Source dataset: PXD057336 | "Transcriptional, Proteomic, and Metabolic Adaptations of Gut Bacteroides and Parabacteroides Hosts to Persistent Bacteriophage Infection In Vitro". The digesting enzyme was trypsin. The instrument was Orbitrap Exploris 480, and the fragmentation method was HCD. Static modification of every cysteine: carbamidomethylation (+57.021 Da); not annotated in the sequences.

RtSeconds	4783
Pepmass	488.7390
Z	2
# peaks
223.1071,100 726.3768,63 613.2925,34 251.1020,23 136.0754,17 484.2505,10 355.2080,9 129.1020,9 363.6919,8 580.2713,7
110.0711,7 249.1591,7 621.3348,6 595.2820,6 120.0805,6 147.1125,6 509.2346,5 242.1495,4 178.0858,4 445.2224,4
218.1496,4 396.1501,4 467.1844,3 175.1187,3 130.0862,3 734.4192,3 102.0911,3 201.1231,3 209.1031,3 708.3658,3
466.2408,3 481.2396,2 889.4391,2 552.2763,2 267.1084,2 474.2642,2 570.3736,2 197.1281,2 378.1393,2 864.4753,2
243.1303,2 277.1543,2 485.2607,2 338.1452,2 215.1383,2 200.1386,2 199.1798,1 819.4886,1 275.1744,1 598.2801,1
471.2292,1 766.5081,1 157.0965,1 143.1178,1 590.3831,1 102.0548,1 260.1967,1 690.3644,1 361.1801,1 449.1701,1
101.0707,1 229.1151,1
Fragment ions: {"147.1125": "y1", "218.1496": "y2", "355.2080": "y3", "484.2505": "y4", "613.2925": "y5", "726.3768": "y6", "363.6919": "y6++", "889.4391": "y7", "445.2224": "y7++", "251.1020": "b2", "129.1020": "y1-H2O", "130.0862": "y1-NH3", "200.1386": "y2-H2O", "201.1231": "y2-NH3", "466.2408": "y4-H2O", "595.2820": "y5-H2O", "708.3658": "y6-H2O", "223.1071": "a2", "209.1031": "int HA", "249.1591": "int YI-CO", "267.1084": "int EH", "277.1543": "int YI", "338.1452": "int EHA", "378.1393": "int EEH-H2O", "396.1501": "int EEH", "467.1844": "int EEHA", "509.2346": "int IEEH", "102.0548": "Imm-E", "110.0711": "Imm-H", "136.0754": "Imm-Y"}
Matches: {"SYIEEHAK": "confident, 99%"}
Formula: C43H65N11O15
Precursor error: -2.8 ppm
Share of listed intensity explained: 82%
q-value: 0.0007
Termini: one end was not made by the enzyme
Stretches of unproven order: none